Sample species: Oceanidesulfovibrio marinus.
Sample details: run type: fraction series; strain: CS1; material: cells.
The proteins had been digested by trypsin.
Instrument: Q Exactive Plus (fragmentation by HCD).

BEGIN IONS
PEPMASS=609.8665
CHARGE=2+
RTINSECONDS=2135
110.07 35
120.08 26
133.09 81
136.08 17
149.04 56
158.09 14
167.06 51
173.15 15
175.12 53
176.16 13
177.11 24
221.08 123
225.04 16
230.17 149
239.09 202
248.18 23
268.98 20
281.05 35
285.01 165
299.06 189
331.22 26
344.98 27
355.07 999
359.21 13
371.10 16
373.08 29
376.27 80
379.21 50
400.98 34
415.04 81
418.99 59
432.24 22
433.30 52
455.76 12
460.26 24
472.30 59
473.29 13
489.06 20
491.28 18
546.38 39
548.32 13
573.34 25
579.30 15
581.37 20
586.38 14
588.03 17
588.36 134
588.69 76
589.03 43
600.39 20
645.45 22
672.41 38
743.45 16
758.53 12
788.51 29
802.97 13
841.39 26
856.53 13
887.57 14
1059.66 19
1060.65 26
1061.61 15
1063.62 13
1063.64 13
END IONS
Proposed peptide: [TMT6plex]-ELSIALTSR, 90%
Molecular formula: C50[13C]4H96N13[15N]O17 | Calculated monoisotopic mass: 1217.7182 Da | Error: +0.2 ppm | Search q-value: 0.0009 | Neutral mass: 1217.718 Da | Order not shown by the fragments: S3-I4, T7-S8
Fragment assignments: cleaved tag 230.17, b2+ 472.30, y1+ 175.12, b4+ 672.41, a1+ 331.22, b5+ 743.45, y1-NH3+ 158.09, b1+ 359.21, b6+ 856.53
Another precursor seems to contribute: [TMT6plex]-TELVLGK[TMT6plex]/2 at m/z 609.40, with y1+ 376.27, y2+ 433.30, b2+ 460.26, y3+ 546.38, b3+ 573.34, y4+ 645.45, y5+ 758.53, y6+ 887.57